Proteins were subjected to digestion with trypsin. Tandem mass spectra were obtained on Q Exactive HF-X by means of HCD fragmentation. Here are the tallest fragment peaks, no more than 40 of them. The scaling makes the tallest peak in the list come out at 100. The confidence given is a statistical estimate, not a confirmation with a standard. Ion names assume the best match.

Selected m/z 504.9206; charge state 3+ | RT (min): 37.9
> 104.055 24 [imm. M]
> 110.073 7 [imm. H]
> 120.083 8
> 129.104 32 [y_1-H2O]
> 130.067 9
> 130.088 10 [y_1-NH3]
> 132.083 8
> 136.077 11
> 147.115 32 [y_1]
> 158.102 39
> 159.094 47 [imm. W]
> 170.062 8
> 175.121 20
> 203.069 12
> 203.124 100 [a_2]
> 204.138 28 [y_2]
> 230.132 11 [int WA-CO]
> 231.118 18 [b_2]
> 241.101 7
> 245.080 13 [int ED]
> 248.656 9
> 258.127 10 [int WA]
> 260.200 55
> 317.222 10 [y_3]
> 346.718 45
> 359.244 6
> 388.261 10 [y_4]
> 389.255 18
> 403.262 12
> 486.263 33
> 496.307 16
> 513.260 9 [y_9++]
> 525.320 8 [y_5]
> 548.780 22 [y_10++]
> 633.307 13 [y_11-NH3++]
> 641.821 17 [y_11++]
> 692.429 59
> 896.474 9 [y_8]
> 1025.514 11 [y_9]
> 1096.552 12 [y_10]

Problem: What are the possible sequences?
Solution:
1) MVWAEDQQHAIGK [0.99]

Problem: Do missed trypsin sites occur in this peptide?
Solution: It has none.

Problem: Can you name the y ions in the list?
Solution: y1, y2, y3, y4, y5, y8, y9, y10 and y11.

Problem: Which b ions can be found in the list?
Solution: b2.

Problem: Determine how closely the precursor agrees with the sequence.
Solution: That is an error of +13.8 ppm, since the calculated m/z is 504.9136.